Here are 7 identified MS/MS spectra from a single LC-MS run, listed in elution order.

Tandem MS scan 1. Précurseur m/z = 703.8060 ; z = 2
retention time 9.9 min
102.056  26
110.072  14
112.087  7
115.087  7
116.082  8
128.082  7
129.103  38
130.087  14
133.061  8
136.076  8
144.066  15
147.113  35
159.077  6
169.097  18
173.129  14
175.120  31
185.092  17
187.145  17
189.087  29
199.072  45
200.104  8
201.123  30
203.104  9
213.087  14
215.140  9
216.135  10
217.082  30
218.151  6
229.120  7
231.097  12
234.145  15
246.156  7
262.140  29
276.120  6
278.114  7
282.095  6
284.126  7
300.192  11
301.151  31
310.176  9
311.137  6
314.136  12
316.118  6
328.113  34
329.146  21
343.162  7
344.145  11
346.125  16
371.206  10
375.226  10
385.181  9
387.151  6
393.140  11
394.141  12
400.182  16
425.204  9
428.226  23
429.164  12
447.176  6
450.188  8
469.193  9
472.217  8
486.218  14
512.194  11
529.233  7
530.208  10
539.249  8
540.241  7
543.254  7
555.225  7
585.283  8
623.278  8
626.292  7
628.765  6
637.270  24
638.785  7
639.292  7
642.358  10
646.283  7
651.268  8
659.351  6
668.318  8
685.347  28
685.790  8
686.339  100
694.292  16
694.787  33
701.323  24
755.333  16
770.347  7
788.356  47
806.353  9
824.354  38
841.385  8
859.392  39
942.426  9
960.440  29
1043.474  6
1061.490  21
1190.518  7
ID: DTETTASGTDGHSK [high, 99%]
Molecular formula: C54H87N17O27 | Theoretical neutral mass: 1405.5957 Da | Cleavages seen: 11 of 13
Identified fragments: y(1) 147.113, y(2) 234.145, y(3) 371.206, y(4) 428.226, y(5) 543.254, y(7) 701.323, y(8) 788.356, y(9) 859.392, y(10) 960.440, y(11) 1061.490, b(2) 217.082, b(3) 346.125, b(4) 447.176, y(1)-18 129.103, y(1)-17 130.087, y(2)-18 216.135, y(6)-18 626.292, y(8)-18 770.347, y(9)-18 841.385, y(10)-18 942.426, y(11)-18 1043.474, b(2)-18 199.072, b(3)-18 328.113, b(4)-18 429.164, b(5)-18 530.208, a(2) 189.087, Imm-E 102.056, Imm-H 110.072

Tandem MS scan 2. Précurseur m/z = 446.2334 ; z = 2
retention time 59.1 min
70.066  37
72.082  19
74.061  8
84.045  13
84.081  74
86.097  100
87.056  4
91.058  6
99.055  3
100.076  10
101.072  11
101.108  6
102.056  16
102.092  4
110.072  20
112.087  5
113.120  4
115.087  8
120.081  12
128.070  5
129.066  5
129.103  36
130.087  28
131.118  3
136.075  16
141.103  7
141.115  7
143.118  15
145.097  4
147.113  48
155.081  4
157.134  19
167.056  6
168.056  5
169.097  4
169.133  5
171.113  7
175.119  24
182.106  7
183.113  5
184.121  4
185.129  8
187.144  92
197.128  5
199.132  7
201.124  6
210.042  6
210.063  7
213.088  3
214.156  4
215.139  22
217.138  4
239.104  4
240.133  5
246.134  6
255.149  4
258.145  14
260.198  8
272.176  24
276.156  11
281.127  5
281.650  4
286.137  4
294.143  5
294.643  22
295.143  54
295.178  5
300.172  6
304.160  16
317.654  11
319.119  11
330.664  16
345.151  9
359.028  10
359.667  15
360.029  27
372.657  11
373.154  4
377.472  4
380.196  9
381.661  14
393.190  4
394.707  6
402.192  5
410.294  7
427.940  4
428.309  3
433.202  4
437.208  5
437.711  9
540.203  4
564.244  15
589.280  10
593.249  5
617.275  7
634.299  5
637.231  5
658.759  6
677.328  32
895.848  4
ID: TLLMEER [high, 98%]
Molecular formula: C37H66N10O13S | Theoretical neutral mass: 890.4532 Da | Cleavages seen: 5 of 6
Identified fragments: y(1) 175.119, y(2) 304.160, y(3) 433.202, y(4) 564.244, y(5) 677.328, b(2) 215.139, b(2)-18 197.128, a(1) 74.061, a(2) 187.144, Imm-E-18 84.045, Imm-L/I 86.097, Imm-E 102.056, Imm-R-17 112.087

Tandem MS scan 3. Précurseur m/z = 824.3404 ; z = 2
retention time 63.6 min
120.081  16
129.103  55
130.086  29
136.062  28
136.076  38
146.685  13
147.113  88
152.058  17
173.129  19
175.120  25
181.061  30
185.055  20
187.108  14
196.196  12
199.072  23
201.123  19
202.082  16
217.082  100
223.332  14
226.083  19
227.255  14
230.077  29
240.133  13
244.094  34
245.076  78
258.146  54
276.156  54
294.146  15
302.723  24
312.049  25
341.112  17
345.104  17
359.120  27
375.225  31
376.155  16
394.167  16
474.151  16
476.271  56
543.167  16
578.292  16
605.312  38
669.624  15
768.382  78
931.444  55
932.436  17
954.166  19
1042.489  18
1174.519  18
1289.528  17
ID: DENDDQYYETVEK [high, 99%]
Molecular formula: C69H98N16O31 | Theoretical neutral mass: 1646.6584 Da | Cleavages seen: 10 of 12
Identified fragments: y(1) 147.113, y(2) 276.156, y(3) 375.225, y(4) 476.271, y(5) 605.312, y(6) 768.382, y(7) 931.444, y(9) 1174.519, y(10) 1289.528, b(2) 245.076, b(3) 359.120, b(4) 474.151, y(1)-18 129.103, y(1)-17 130.086, y(2)-18 258.146, y(8)-17 1042.489, b(3)-18 341.112, a(2) 217.082, int. TV-28 173.129, int. TV 201.123, int. ND-28 202.082, int. EN-18 226.083, int. ND 230.077, int. EN 244.094, int. NDD 345.104, Imm-Y 136.076

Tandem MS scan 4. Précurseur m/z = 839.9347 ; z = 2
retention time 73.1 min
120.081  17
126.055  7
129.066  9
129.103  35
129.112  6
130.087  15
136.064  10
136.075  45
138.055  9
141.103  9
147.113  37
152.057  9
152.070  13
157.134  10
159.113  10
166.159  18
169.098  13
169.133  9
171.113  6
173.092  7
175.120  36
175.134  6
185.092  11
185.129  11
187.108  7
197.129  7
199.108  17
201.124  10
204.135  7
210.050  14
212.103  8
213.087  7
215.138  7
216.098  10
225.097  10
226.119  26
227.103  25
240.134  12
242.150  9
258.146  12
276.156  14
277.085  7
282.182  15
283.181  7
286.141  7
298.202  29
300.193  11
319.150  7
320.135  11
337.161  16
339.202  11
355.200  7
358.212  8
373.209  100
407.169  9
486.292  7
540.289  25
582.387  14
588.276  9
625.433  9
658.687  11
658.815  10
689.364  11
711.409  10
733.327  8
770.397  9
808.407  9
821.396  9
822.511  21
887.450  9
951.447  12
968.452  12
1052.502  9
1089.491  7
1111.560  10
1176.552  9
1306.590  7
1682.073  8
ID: QAHSLGLM(+15.99)NPQIPEK [fairly high, 90%]
Molecular formula: C72H119N21O23S | Theoretical neutral mass: 1677.8508 Da | Cleavages seen: 6 of 14
Identified fragments: y(1) 147.113, y(2) 276.156, y(3) 373.209, y(4) 486.292, y(6) 711.409, b(3) 337.161, b(9) 968.452, y(1)-18 129.103, y(1)-17 130.087, y(2)-18 258.146, y(3)-18 355.200, b(3)-18 319.150, b(3)-17 320.135, b(4)-17 407.169, b(7)-18 689.364, b(9)-17 951.447, b(11)-17 1176.552, int. PQI 339.202

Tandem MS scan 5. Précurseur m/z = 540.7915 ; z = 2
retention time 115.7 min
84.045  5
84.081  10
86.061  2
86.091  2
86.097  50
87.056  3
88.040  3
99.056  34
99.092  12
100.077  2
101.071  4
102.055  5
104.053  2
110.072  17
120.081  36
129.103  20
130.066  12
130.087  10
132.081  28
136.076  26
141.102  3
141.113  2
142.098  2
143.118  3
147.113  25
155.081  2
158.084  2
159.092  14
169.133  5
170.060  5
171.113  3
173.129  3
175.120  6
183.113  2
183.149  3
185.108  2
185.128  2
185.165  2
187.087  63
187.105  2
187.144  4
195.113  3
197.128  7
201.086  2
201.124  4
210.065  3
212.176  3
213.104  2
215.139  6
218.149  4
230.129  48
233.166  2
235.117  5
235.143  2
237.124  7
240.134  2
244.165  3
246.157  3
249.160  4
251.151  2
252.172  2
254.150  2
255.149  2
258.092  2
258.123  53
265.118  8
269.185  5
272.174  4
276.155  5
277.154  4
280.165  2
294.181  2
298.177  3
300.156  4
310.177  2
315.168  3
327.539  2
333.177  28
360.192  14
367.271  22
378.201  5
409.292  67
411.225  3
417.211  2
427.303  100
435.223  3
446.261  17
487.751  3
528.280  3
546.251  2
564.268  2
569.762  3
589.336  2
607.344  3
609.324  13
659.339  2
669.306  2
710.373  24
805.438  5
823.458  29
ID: AWLTYLGEK [high, 99%]
Molecular formula: C52H77N11O14 | Theoretical neutral mass: 1079.5651 Da | Cleavages seen: 7 of 8
Identified fragments: y(1) 147.113, y(2) 276.155, y(3) 333.177, y(4) 446.261, y(5) 609.324, y(6) 710.373, y(7) 823.458, b(2) 258.123, y(1)-18 129.103, y(1)-17 130.087, y(3)-18 315.168, a(2) 230.129, int. LGE 300.156, int. LTY-18 360.192, int. LTY 378.201, int. TYLG 435.223, Imm-E-18 84.045, Imm-K-17 84.081, Imm-L/I 86.097, Imm-E 102.055, Imm-Y 136.076, Imm-W 159.092

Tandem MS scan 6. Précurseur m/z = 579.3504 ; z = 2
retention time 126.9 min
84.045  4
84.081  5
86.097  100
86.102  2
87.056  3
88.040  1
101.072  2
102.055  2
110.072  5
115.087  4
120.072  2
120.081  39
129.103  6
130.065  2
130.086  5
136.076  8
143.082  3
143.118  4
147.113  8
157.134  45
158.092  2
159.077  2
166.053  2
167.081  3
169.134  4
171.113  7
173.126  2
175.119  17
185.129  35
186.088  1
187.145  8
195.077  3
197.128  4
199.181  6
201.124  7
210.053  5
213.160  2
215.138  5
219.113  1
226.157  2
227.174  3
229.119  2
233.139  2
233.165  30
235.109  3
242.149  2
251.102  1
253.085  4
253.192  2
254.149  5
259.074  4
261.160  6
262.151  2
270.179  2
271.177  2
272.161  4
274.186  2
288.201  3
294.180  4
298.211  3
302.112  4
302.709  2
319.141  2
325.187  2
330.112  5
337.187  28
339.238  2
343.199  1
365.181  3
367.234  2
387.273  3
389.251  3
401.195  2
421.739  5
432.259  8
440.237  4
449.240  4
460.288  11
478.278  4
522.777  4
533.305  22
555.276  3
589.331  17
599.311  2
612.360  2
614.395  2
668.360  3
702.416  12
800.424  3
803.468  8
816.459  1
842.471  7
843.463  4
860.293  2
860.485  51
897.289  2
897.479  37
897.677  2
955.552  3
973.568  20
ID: ALIGTIEATIR [high, 99%]
Molecular formula: C51H92N14O16 | Theoretical neutral mass: 1156.6816 Da | Cleavages seen: 9 of 10
Identified fragments: y(1) 175.119, y(2) 288.201, y(3) 389.251, y(4) 460.288, y(5) 589.331, y(6) 702.416, y(7) 803.468, y(8) 860.485, y(9) 973.568, b(2) 185.129, b(3) 298.211, y(1)-17 158.092, y(2)-17 271.177, y(6)-17^2 343.199, y(8)-18 842.471, y(8)-17 843.463, y(8)-18^2 421.739, y(9)-18 955.552, y(9)-18^2 478.278, a(2) 157.134, int. IG-28 143.118, int. GT 159.077, int. IG 171.113, int. TI-28 187.145, int. TI-18 197.128, int. LI-28 199.181, int. TI 215.138, int. LI 227.174, int. IGT-18 254.149, int. IGT 272.161, Imm-E-18 84.045, Imm-L/I 86.097, Imm-E 102.055

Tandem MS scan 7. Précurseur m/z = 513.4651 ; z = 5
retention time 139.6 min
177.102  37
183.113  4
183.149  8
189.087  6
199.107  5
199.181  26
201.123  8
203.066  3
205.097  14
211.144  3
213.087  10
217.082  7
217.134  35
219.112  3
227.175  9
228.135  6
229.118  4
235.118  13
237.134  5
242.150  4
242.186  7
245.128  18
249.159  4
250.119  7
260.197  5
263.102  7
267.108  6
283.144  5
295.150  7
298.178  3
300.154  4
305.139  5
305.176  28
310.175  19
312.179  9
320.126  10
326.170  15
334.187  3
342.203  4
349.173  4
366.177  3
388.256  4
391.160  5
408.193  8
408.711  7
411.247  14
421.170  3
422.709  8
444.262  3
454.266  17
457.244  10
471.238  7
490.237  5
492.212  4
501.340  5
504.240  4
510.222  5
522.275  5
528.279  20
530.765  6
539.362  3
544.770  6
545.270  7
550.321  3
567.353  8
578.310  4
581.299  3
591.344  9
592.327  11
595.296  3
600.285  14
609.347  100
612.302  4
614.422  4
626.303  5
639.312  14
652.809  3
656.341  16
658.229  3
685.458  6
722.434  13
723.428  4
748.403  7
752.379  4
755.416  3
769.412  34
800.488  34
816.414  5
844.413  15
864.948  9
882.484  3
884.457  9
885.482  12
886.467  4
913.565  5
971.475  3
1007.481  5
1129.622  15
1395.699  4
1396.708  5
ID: VAGFDTPFPHVHEPFYLPTVHR [high, 99%]
Molecular formula: C123H171N31O30 | Theoretical neutral mass: 2562.2808 Da | Cleavages seen: 11 of 21
Identified fragments: y(2) 312.179, y(3) 411.247, y(5) 609.347, y(5)^2 305.176, y(6) 722.434, y(7) 885.482, y(9) 1129.622, y(11) 1395.699, y(13)^2 816.414, y(14)^2 864.948, b(3) 228.135, b(5) 490.237, y(2)-17 295.150, y(5)-18 591.344, y(5)-17 592.327, int. PTV 298.178, int. GFD 320.126, int. PHV 334.187, int. VHE 366.177, int. AGFD 391.160, int. PFY 408.193, int. GFDT 421.170, int. PFPHV 578.310, y(11) 13C 1396.708
Probable co-eluting peptide: KLPDISDLQAFYK, 3+, precursor 513.28. Ions: b(2) 242.186, y(2) 310.175, b(4) 454.266, y(3) 457.244, y(4) 528.279, b(5) 567.353, y(5) 656.341, b(7) 769.412, y(7) 884.457

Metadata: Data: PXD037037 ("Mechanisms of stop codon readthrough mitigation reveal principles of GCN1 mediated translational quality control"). The study covers Caenorhabditis elegans and Homo sapiens. The proteins underwent trypsin digestion. MS instrument: Q Exactive HF | fragmentation: HCD.